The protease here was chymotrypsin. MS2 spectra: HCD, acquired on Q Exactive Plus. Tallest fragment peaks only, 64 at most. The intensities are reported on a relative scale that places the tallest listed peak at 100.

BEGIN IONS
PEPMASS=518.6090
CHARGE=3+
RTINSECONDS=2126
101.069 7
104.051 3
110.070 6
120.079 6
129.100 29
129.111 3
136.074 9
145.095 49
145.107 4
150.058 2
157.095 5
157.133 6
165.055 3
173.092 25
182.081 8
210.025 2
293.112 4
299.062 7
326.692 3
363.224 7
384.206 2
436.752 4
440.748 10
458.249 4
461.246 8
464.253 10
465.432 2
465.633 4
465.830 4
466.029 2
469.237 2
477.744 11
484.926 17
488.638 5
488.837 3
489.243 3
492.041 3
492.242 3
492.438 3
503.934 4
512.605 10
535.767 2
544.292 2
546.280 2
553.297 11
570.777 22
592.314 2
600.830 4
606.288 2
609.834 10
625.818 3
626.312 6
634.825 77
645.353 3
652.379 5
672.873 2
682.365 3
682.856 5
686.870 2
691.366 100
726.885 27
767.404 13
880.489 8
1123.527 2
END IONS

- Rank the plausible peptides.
  TAIKADRTRVMEY
Probability correct: 0.99

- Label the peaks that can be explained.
  m/z 691.366: y11²⁺
m/z 634.825: y10²⁺
m/z 145.095: a2
m/z 726.885: y12²⁺
m/z 173.092: b2
m/z 570.777: y9²⁺
m/z 484.926: y12³⁺
m/z 477.744: y7²⁺
m/z 512.605: p-H2O³⁺
m/z 136.074: imm(Y)
m/z 461.246: y11³⁺
m/z 182.081: y1
m/z 626.312: y10-NH3²⁺
m/z 682.856: y11-NH3²⁺
m/z 293.112: y2-H2O
m/z 104.051: imm(M)
m/z 682.365: y11-H2O²⁺
m/z 625.818: y10-H2O²⁺
m/z 686.870: b12²⁺
m/z 1123.527: y9-NH3